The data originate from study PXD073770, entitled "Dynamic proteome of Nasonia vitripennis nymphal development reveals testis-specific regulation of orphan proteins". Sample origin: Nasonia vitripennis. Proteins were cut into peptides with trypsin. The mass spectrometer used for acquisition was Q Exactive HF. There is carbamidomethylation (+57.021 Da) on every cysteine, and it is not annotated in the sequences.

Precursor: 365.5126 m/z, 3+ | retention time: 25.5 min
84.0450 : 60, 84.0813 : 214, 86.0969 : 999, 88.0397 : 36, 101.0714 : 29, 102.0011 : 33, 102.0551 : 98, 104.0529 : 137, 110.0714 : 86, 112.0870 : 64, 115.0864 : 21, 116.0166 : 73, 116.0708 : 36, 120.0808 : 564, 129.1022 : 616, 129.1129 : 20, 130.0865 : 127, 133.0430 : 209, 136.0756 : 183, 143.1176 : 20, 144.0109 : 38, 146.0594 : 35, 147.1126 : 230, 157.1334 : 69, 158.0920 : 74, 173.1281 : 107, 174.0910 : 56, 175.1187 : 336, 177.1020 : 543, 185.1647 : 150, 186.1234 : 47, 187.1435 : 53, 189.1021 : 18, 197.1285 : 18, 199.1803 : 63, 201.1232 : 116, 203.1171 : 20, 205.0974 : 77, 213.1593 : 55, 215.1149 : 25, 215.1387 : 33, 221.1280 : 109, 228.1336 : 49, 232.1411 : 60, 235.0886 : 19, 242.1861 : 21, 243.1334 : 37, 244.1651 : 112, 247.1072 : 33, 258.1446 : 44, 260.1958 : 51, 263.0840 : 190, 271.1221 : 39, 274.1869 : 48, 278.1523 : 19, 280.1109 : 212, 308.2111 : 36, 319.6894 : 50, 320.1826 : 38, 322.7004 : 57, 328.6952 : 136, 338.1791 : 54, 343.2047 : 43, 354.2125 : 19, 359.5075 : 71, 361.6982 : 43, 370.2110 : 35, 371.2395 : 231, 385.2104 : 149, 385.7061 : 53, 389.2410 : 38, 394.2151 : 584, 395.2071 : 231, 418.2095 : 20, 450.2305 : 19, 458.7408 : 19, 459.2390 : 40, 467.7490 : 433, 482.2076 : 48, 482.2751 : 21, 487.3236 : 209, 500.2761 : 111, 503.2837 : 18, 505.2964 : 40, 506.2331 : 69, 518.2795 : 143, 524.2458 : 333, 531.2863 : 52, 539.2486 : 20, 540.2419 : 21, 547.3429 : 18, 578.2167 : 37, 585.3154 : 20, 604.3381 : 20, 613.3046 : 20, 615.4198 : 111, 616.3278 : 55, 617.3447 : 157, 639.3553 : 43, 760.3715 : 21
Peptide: CFMREPVR, probability 99%
Modifications: only the fixed ones
Molecular formula: C46H75N15O12S2
Error: -0.1 ppm
Bonds covered: 6 of 7
Residues whose order the peaks leave open: R4-E5
Fragment ions:
mz,ion
175.1187,y1
274.1869,y2
371.2395,y3
186.1234,y3^2+
328.6952,y5^2+
394.2151,y6^2+
467.7490,y7^2+
158.0920,y1-NH3
354.2125,y3-NH3
482.2751,y4-H2O
639.3553,y5-NH3
319.6894,y5-H2O^2+
320.1826,y5-NH3^2+
385.2104,y6-H2O^2+
385.7061,y6-NH3^2+
458.7408,y7-H2O^2+
459.2390,y7-NH3^2+
578.2167,b4-NH3
133.0430,a1
280.1109,a2
359.5075,prec-H2O^3+
84.0450,immonium E-H2O
102.0551,immonium E
104.0529,immonium M
112.0870,immonium R-NH3
120.0808,immonium F
129.1129,immonium R